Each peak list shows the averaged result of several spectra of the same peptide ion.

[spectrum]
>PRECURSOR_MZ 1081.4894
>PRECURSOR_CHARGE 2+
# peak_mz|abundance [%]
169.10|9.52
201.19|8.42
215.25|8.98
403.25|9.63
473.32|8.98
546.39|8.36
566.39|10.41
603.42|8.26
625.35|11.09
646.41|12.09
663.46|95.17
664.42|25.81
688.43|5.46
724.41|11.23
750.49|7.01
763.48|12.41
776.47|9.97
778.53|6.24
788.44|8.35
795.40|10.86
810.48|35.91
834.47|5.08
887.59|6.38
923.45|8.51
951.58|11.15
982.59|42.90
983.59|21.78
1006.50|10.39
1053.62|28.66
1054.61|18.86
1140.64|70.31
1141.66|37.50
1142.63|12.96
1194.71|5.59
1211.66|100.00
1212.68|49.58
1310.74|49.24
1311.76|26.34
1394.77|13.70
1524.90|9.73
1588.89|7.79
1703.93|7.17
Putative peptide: GVAAC(cam)DMM(ox)VASAATFPYVER (65%); GVAAC(cam)DM(ox)MVASAATFPYVER (30%)
Assigned peaks (first sequence): 403.25 is y3 | 546.39 is a6 | 566.39 is y4 | 646.41 is y5-NH3 | 663.46 is y5 | 664.42 is y5 13C | 688.43 is b7-NH3 | 810.48 is y6 | 834.47 is b8-H2O | 923.45 is a9 | 951.58 is b9 | 982.59 is y8 | 983.59 is y8 13C | 1053.62 is y9 | 1054.61 is y9 13C | 1140.64 is y10 | 1141.66 is y10 13C | 1194.71 is y11-NH3 | 1211.66 is y11 | 1212.68 is y11 13C | 1310.74 is y12 | 1311.76 is y12 13C | 1588.89 is y14 | 1703.93 is y15

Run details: The material is from Zea mays. Which fragmentation method? HCD. The fragment scans are low resolution (about ±0.5 m/z).